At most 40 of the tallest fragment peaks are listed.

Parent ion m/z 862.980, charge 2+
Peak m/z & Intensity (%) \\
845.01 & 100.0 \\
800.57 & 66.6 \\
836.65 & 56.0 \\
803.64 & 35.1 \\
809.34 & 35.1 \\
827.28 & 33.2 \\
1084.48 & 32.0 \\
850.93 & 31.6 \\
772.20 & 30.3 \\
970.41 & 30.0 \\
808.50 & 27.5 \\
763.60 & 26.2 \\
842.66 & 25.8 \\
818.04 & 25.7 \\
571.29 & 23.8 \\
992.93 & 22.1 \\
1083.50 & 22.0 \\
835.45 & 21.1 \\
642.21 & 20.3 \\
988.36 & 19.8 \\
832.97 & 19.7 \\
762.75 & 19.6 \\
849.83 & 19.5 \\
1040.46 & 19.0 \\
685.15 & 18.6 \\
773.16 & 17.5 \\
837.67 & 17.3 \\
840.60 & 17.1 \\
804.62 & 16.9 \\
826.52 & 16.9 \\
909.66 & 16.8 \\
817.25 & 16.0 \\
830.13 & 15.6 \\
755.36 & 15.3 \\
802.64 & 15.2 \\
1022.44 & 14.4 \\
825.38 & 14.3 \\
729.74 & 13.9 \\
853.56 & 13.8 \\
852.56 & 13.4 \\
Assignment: TLENAIIVVSNPVEAR
Conf.: probable
Close rivals: none in contention
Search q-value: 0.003
Precursor neutral mass: 1723.945 Da
Annotation:
- y5, 571.29
- y6, 685.15
- y7, 772.20
- y9, 970.41
- y10, 1083.50
- b6, 642.21
- b7, 755.36
- b10, 1040.46
- b10-H2O, 1022.44
- y7 isotope, 773.16

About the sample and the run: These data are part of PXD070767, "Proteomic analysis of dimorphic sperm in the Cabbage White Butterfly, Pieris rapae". Species: Pieris rapae rapae. The study characterizes the sperm proteome of the Cabbage White butterfly, comparing fertilizing eupyrene sperm with anucleate apyrene sperm. Sperm morphs were separated by panning from wild-caught adult males, pooled three males per biological replicate (six per morph), and analyzed label-free with technical replicates. Experimental condition: health: wild-caught adult male. Enzyme: trypsin. Instrument = Orbitrap Fusion Lumos; fragmentation = CID. Expect fragment mass errors of up to 0.5 m/z.